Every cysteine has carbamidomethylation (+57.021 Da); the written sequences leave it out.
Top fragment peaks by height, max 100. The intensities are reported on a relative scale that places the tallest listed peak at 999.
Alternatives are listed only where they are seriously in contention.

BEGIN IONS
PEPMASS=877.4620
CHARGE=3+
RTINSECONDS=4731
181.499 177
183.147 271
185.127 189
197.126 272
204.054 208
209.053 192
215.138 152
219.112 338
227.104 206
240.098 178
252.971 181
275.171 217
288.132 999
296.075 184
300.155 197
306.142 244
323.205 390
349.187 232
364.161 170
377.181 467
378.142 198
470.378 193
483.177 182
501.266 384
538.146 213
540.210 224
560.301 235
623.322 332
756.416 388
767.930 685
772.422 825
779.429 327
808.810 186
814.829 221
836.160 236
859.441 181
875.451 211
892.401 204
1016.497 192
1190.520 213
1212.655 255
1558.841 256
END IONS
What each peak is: 288.132 -> b3-H2O; 767.930 -> y15^2+; 377.181 -> b4; 323.205 -> internal-PPK; 756.416 -> y7; 1212.655 -> y12; 306.142 -> b3; 560.301 -> y5; 349.187 -> a4
Possible sequences:
1. GTFAVTIEYNPPKGTNIAPVLDNAK | good, 90%
Mods: none | Chemical formula: C119H188N30O37 | Mass error: -4.2 ppm | Share of listed intensity explained: 33% | Protein match: Methylenetetrahydrofolate reductase (metF, A0A0K2G846) | Position in protein: 16-40 | Neutral mass: 2629.364 Da | Order taken from the database: G1-F3, V5-N10, P11-K13, G14-A18, P19-V20, L21-K25

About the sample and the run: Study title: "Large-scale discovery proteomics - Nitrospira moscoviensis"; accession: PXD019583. The biological source of the sample is Nitrospira moscoviensis. Sample conditions: run type: fraction series; strain: M-1; genome: NZ_CP011801.1; material: cells; medium: NOB mineral salts medium with nitrite; setting: membrane bioreactor, steady state; extract: soluble protein fraction, high pH reversed-phase fractionated; fraction: high pH fraction 6. Proteins were proteolysed with trypsin. The peptides were measured on Q Exactive.